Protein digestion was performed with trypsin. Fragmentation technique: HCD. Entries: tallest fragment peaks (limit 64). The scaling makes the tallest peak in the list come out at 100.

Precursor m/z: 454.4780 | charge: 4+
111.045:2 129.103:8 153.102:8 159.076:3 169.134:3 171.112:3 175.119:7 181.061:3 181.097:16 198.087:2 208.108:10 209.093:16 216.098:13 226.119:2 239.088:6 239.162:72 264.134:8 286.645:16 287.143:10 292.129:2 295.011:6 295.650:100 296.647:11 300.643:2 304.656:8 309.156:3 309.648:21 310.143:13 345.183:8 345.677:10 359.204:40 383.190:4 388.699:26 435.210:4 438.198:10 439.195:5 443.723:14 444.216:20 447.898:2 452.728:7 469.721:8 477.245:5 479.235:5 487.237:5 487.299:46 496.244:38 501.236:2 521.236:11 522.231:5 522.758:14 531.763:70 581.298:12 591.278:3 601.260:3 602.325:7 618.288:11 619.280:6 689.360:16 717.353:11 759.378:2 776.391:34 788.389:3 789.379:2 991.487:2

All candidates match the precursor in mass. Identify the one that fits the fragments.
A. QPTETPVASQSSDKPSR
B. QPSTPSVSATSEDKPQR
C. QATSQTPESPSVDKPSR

Chosen: A (QPTETPVASQSSDKPSR). Count of matched b and y ions: 14 for A, 3 for B and 4 for C.

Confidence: secure
Matched peaks: int(AS) 159.076; int(VA) 171.112; y1 175.119; int(SQ-H2O) 198.087; b2-H2O 208.108; b2-NH3 209.093; int(SQ) 216.098; b2 226.119; b3-H2O 309.156; b3-NH3 310.143; y6^2 345.183; y3 359.204; y7^2 388.699; b4-H2O 438.198; y8-H2O^2 443.723; y8-NH3^2 444.216; y8^2 452.728; y9-H2O^2 487.237; y4 487.299; y9^2 496.244; y10-H2O^2 522.758; y10^2 531.763; y11^2 581.298; y5 602.325; y6 689.360; y7 776.391; y9 991.487